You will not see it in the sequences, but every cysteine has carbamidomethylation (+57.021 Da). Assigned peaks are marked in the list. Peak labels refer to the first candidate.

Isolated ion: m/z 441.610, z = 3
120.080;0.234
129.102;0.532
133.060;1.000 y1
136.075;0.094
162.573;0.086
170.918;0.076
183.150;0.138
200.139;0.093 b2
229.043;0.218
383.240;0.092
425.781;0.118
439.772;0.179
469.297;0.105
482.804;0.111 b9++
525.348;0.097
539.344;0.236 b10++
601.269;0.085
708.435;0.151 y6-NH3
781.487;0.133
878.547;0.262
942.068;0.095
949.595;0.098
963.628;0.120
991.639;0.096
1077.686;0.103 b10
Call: KAPLSTPRLLIN
Confidence: 0.90
Competing matches: none found
Mods: none; Monoisotopic mass: 1321.8082 Da; Bond coverage: 4 of 11; Protein's organism: Homo sapiens; Neutral mass: 1321.808 Da

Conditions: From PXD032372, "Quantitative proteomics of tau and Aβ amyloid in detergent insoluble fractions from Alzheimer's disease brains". The specimen is from Homo sapiens. The sample: material: frontal cortex; clinical group: Alzheimer's disease. The proteins had been digested by Lys-N. Which instrument and fragmentation? Orbitrap Eclipse and HCD.